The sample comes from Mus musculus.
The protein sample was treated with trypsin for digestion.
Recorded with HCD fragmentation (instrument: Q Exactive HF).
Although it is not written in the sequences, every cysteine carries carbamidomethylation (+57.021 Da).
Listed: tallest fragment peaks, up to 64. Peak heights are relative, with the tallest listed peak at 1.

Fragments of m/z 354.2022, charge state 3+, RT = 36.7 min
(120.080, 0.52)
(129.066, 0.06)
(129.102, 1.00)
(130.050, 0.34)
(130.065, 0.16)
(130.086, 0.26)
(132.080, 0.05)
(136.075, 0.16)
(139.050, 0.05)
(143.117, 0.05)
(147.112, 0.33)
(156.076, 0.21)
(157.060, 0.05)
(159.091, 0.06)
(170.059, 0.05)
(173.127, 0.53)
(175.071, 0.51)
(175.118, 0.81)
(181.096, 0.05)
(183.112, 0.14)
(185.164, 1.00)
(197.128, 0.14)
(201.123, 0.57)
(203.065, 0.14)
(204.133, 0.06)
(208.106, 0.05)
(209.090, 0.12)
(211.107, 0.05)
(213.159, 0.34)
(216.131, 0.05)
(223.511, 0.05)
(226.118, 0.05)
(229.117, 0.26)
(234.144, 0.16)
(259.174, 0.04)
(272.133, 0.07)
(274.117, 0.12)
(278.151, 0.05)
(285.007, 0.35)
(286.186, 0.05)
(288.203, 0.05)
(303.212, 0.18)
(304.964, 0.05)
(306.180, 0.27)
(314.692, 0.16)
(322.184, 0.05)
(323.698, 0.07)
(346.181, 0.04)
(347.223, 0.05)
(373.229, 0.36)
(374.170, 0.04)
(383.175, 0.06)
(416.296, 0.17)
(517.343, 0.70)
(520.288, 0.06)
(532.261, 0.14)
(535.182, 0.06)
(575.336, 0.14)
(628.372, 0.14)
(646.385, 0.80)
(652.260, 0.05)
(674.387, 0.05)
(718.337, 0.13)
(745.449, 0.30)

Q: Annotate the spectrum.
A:
175.118: y1 +R
303.212: y2 +K
416.296: y3 +L
517.343: y4 +T
259.174: y4²⁺
646.385: y5 +E
323.698: y5²⁺
745.449: y6 +V
373.229: y6²⁺
203.065: b2 +DS
286.186: y2-NH3
628.372: y5-H2O
314.692: y5-H2O²⁺
175.071: a2

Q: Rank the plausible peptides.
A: DSIVETLKR
Conf.: 0.99
Close rivals: none

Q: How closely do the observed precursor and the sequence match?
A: Theoretical m/z 354.2048; mass error -7.2 ppm.

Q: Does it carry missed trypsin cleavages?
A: missed=1; after K8.

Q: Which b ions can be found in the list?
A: b2.